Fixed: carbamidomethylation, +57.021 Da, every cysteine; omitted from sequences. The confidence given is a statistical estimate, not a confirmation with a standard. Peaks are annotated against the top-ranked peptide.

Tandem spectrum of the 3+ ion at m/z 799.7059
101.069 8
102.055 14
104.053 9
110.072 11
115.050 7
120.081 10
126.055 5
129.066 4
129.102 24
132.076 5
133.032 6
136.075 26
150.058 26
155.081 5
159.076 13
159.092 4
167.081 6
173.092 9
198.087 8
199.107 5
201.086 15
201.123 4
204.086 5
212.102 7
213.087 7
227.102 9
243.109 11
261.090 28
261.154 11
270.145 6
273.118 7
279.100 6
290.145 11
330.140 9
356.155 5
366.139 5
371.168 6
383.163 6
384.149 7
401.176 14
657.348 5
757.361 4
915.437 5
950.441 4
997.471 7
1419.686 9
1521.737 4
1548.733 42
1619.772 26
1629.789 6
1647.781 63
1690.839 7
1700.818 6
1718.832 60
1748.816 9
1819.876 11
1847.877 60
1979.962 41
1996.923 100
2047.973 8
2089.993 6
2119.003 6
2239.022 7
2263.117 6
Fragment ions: 1996.92 = y16, 261.09 = y2-H2O, 150.06 = y1, 136.08 = Imm-Y, 401.18 = b5, 102.06 = Imm-E, 159.08 = b2, 243.11 = int(GGQ), 1819.88 = b16, 104.05 = Imm-M, 330.14 = int(SGGQ), 2047.97 = b18, 198.09 = b3-H2O, 2239.02 = y19, 273.12 = b4, 384.15 = b5-NH3, 2119.00 = b19, 383.16 = b5-H2O, 279.10 = y2, 757.36 = int(PPNYER), 950.44 = y15^2
Assignment: ASGGQPPNYERIKEEYEVAEM
P(correct): 0.90
Formula: C103H157N27O37S; Theoretical neutral mass: 2396.0954 Da; Bonds covered: 8 of 20; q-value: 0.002; Protein match: Interferon-induced transmembrane protein 3 (Ifitm3, Q9CQW9); Taxon: Mus musculus; Order not fixed by the main ion series: A1-S2, P7-Y16, E17-V18

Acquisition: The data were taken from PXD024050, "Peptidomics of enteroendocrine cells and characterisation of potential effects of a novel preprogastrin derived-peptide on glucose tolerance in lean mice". The sample was taken from Mus musculus. Keep in mind that nobody digested this sample with a protease before measuring it. Run on Q Exactive.